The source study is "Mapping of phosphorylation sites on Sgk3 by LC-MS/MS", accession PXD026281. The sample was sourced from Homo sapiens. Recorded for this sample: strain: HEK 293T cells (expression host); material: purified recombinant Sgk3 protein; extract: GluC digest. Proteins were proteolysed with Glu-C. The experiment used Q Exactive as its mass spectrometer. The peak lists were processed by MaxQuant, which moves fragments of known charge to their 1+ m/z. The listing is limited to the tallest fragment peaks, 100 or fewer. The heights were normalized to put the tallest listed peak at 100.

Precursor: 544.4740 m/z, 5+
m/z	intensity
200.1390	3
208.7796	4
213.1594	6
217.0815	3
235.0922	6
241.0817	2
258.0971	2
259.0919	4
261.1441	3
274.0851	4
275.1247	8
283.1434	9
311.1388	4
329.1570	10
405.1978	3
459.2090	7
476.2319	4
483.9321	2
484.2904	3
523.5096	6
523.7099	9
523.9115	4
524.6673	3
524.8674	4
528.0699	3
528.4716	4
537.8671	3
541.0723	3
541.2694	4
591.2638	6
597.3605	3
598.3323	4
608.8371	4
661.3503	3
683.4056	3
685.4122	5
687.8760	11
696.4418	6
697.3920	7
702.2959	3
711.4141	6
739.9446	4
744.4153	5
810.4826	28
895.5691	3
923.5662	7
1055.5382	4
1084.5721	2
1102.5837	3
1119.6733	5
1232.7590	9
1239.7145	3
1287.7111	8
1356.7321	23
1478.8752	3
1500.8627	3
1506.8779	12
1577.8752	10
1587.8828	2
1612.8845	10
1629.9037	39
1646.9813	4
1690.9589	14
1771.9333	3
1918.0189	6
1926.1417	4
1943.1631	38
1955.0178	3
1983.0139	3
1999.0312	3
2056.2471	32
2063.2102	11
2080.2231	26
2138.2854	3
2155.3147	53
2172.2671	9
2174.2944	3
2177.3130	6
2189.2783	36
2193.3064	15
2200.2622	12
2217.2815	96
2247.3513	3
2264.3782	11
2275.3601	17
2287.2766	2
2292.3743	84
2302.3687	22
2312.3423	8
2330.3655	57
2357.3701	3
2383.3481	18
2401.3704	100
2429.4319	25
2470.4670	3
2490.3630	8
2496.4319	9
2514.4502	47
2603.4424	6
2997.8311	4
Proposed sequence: RD[+57.0215]RRIYANM[+15.9949]FKKFAEQDAKEE
Estimated probability: 30%
Also possible: [+57.0215]-RDRRIYANM[+15.9949]FKKFAEQDAKEE (confidence 5%)
Neutral mass: 2717.334 Da
Fragment matches for the first candidate:
* 259.0919 = y2-H2O
* 329.1570 = b2
* 405.1978 = y3
* 459.2090 = y4-NH3
* 476.2319 = y4
* 541.0723 = prec-NH3^5
* 541.2694 = prec-NH3^5 isotope
* 591.2638 = y5
* 702.2959 = y6-NH3
* 1055.5382 = b16-H2O++
* 1084.5721 = b8-H2O
* 1102.5837 = b8
* 1983.0139 = b15-NH3